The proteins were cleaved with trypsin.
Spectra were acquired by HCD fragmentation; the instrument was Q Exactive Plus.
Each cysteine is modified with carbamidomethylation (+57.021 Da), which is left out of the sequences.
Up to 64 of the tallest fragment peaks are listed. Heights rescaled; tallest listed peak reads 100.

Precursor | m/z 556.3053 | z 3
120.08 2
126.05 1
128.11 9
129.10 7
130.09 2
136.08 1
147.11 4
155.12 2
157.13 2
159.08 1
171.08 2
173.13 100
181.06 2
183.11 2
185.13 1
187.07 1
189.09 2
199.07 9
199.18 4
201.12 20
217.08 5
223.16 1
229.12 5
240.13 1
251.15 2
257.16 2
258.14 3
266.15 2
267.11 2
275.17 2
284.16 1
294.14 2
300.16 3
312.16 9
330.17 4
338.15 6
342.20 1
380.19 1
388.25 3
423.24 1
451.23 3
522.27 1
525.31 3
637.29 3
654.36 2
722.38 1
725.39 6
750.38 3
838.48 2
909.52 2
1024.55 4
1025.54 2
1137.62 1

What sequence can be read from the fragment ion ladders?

A neutral mass of 1665.894 Da follows from the precursor at m/z 556.3053 with charge 3+.

Take water plus a proton (19.018) as the start and read the y series from the C-terminus:
y1 147.11: +128.09 = K
y2 275.17: +128.06 = Q
y3 388.25: +113.08 = L/I
y4 525.31: +137.06 = H
y5 654.36: +129.05 = E
y6 725.39: +71.03 = A
y7 838.48: +113.09 = L/I
y8 909.52: +71.04 = A
y9 1024.55: +115.03 = D
y10 1137.62: +113.07 = L/I
Mass difference, last y ion to MH+: 529.28 = a gap, not read here

The b series is read from the N-terminus and starts from a proton (1.007):
b2 201.12: +200.11 = a gap that fits L/I + S, or T + V (order open)
b3 330.17: +129.05 = E

Across the two ladders, b 330.17 to the complement of y 1137.62: 200.12 = a gap that fits L/I + S, or T + V (order open)

Sequence with mass gaps: (200.11 Da)E(200.12 Da)LDALAEHLQK. Any L could be I.

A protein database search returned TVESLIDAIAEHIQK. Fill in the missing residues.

200.11 = TV (calculated 200.116)
200.12 = SL (calculated 200.116)
Its calculated mass is 1665.894 Da, and the precursor gives 1665.894.

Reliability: very strong
Explained peaks: y1-18 at 129.10, y1-17 at 130.09, y1 at 147.11, int. AI-28 at 157.13, int. DA-28 at 159.08, a2 at 173.13, b2-18 at 183.11, int. AI at 185.13, int. DA at 187.07, int. ES-28 at 189.09, int. ES-18 at 199.07, b2 at 201.12, int. ES at 217.08, int. HI-28 at 223.16, int. VE at 229.12, int. HI at 251.15, y2-18 at 257.16, y2-17 at 258.14, int. EH at 267.11, y2 at 275.17, int. IDA at 300.16, b3-18 at 312.16, b3 at 330.17, int. AEH at 338.15, int. LID at 342.20, int. EHI at 380.19, y3 at 388.25, int. IAEH at 451.23, y4 at 525.31, y5 at 654.36, y6 at 725.39, y7 at 838.48, y8 at 909.52, y9 at 1024.55, y10 at 1137.62